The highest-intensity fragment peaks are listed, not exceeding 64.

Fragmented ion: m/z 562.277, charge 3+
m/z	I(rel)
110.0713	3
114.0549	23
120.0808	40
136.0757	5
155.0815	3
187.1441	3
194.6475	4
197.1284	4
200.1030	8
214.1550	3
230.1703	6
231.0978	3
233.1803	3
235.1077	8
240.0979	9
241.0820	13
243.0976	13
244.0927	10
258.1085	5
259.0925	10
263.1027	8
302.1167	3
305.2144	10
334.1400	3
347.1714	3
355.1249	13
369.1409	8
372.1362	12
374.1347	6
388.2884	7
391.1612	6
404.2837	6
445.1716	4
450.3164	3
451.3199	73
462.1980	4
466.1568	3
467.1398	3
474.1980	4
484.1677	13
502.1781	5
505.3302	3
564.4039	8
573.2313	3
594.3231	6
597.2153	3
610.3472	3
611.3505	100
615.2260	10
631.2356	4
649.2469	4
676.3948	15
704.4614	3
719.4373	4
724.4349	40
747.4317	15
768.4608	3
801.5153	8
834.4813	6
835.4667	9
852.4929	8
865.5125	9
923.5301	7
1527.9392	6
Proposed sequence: (+42.01)-AEEQDFAQLC(+57.02)K(+304.21) [0.99]
PTMs: acetylation on the N-terminus, carbamidomethylation on C10 and a TMTpro tag on K11
Calculated mass: 1683.8099 Da
Share of listed intensity explained: 70%
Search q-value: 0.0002
Order not fixed by the main ion series: Q4-D5
Annotation:
| m/z | ion |
|---|---|
| 114.0549 | b1 |
| 120.0808 | Imm-F |
| 200.1030 | AQ internal |
| 231.0978 | EE-CO internal |
| 235.1077 | DF-CO internal |
| 240.0979 | EQ-H2O internal |
| 241.0820 | EE-H2O internal |
| 243.0976 | b2 |
| 244.0927 | QD internal |
| 258.1085 | EQ internal |
| 259.0925 | EE internal |
| 263.1027 | DF internal |
| 305.2144 | tag ion |
| 334.1400 | DFA internal |
| 347.1714 | FAQ internal |
| 372.1362 | b3 |
| 391.1612 | QDF internal |
| 451.3199 | y1 |
| 462.1980 | QDFA internal |
| 502.1781 | EEQD internal |
| 594.3231 | y2-NH3 |
| 597.2153 | b5-H2O |
| 611.3505 | y2 |
| 615.2260 | b5 |
| 724.4349 | y3 |
| 834.4813 | y4-H2O |
| 835.4667 | y4-NH3 |
| 852.4929 | y4 |
| 923.5301 | y5 |

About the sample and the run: The analysed material came from Rattus norvegicus. Recorded for this sample: material: hippocampus; time: young adult (8 weeks old at start); tmt mix: ethanol gavage and water gavage rats; fraction: 9. The peptides come from proteins digested with trypsin. Spectrometer: Q Exactive HF.